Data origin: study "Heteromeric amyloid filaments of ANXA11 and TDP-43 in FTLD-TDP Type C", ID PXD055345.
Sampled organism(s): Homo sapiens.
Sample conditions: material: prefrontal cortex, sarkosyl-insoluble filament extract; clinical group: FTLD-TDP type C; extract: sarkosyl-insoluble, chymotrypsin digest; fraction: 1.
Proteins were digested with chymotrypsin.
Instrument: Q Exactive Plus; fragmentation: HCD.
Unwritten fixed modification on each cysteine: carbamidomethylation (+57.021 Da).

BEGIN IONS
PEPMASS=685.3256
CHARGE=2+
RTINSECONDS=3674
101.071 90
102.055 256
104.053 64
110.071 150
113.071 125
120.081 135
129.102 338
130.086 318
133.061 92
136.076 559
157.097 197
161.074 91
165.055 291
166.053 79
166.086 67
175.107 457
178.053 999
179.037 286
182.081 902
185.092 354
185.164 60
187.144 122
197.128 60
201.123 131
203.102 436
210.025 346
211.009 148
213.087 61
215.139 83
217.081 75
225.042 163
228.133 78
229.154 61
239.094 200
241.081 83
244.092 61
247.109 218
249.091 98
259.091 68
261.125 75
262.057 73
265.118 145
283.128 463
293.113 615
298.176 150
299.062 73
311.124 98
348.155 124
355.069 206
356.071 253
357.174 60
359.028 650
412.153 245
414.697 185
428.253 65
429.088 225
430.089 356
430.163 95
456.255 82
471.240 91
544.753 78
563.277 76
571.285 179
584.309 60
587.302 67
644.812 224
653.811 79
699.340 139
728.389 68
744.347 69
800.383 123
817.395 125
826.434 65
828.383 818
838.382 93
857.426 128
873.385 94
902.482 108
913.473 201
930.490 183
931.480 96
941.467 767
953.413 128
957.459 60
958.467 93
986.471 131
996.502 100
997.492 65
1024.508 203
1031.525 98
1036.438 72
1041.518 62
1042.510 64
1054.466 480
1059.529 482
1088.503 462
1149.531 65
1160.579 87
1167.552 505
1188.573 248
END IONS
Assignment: TTLTDRELEEY - 99%
Chemical formula: C58H92N14O24
Calculated monoisotopic mass: 1368.6409 Da
Precursor error: -3.1 ppm
Bonds covered: 6 of 10
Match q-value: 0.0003
Explained peaks: [(102.06, "imm(E)"), (136.08, "imm(Y)"), (175.11, "a2"), (182.08, "y1"), (185.09, "b2-H2O"), (203.10, "b2"), (293.11, "y2-H2O"), (298.18, "b3-H2O"), (311.12, "y2"), (800.38, "b7-NH3"), (930.49, "b8"), (953.41, "y7"), (1041.52, "b9-H2O"), (1042.51, "b9-NH3"), (1054.47, "y8"), (1059.53, "b9"), (1149.53, "y9-H2O"), (1160.58, "a10"), (1167.55, "y9"), (1188.57, "b10")]
Apparently also in the isolation window: DLRADQELM[+15.9949]TY (2+), giving y2 283.13, y3 430.16, b4 456.26, b5 571.29, b6 699.34, b7 828.38, b8 941.47, b9 1088.50